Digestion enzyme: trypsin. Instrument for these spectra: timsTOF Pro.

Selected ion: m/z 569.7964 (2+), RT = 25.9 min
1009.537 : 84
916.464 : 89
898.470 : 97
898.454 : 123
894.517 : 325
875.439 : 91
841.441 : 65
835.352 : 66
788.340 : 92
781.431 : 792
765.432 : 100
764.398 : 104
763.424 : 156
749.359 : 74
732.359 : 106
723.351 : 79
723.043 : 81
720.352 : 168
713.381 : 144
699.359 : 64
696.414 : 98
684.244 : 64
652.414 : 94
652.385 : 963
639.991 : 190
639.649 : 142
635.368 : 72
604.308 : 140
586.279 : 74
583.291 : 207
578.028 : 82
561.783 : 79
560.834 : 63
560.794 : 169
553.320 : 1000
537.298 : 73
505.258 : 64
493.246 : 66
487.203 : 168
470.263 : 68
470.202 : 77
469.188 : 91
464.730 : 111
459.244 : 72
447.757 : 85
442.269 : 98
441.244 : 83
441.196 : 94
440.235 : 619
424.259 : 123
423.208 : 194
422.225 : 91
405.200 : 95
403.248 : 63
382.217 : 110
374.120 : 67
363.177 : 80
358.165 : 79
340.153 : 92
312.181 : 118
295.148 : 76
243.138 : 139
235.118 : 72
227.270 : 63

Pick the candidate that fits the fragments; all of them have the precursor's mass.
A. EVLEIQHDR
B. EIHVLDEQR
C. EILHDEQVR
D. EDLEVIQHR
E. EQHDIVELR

Option D. Matches among the b and y ions: 1 for A, 2 for B, 2 for C, 12 for D and 2 for E.

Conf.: firm
Annotation:
m/z 312.181: y_2
m/z 440.235: y_3
m/z 553.320: y_4
m/z 652.385: y_5
m/z 781.431: y_6
m/z 894.517: y_7
m/z 447.757: y_7++
m/z 1009.537: y_8
m/z 358.165: b_3
m/z 487.203: b_4
m/z 586.279: b_5
m/z 699.359: b_6
m/z 295.148: y_2-NH3
m/z 422.225: y_3-H2O
m/z 423.208: y_3-NH3
m/z 635.368: y_5-NH3
m/z 763.424: y_6-H2O
m/z 764.398: y_6-NH3
m/z 382.217: y_6-H2O++
m/z 340.153: b_3-H2O
m/z 469.188: b_4-H2O
m/z 560.794: precursor-H2O++
m/z 470.263: int(EVIQ)